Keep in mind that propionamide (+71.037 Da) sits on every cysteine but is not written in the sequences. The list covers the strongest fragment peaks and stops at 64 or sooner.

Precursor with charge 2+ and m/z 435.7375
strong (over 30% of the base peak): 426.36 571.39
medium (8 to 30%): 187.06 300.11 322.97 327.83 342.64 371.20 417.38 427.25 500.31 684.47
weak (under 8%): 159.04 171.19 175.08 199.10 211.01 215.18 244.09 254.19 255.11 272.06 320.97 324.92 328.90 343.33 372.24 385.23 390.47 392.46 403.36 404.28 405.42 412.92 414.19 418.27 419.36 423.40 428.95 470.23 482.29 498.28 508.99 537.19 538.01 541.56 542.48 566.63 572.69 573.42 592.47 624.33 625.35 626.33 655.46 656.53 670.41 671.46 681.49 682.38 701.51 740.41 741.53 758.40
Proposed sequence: DAIAEPVR (0.98)
Mods: none | Chemical formula: C37H63N11O13 | Precursor error: -0.3 ppm | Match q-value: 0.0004 | Order not fixed by the main ion series: D1-A2, E5-R8
Annotation: {"159.04": "a2", "187.06": "b2", "300.11": "b3", "342.64": "y6^2", "371.20": "b4 or y3", "426.36": "parent-18^2", "500.31": "y4", "571.39": "y5", "684.47": "y6"}

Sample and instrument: Protease: trypsin. The mass spectrometer used was LTQ Orbitrap Velos, with CID as the fragmentation method. Fragment tolerance: 0.5 m/z.